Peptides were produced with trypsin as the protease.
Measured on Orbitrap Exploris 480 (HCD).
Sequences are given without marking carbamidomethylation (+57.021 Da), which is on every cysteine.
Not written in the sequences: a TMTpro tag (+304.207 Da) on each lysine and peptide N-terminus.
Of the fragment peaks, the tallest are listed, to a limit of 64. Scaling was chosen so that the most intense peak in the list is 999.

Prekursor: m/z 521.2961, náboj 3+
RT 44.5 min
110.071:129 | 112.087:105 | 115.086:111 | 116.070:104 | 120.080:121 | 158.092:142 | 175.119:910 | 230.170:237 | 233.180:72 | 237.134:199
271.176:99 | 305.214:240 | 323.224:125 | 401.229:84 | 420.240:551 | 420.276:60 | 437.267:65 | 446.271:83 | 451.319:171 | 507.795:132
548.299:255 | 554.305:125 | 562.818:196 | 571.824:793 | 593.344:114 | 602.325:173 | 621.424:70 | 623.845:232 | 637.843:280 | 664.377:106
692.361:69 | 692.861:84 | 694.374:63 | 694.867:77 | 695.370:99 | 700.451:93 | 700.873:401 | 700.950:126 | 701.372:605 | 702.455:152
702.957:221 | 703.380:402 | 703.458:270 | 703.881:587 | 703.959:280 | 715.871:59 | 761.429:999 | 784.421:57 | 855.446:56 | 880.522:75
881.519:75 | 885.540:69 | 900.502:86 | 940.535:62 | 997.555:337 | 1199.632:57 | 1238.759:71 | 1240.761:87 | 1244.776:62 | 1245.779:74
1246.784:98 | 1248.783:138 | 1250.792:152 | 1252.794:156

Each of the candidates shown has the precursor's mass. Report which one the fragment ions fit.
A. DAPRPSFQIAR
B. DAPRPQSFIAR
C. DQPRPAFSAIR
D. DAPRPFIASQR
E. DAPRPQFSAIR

Candidate C, DQPRPAFSAIR. b and y ion matches: 5 for A, 6 for B, 12 for C, 4 for D and 8 for E.

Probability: 99%
Labelled peaks:
- 112.087: R-NH3 immonium
- 120.080: F immonium
- 158.092: y1-NH3+
- 175.119: y1+
- 271.176: y2-NH3+
- 305.214: tag ion
- 401.229: b4++
- 420.240: b1+
- 446.271: y4+
- 507.795: y9++
- 548.299: b2+
- 562.818: y10-H2O++
- 571.824: y10++
- 593.344: y5+
- 602.325: b8++
- 637.843: b9++
- 664.377: y6+
- 761.429: y7+
- 784.421: b4-NH3+
- 900.502: y8-NH3+
- 997.555: y9-NH3+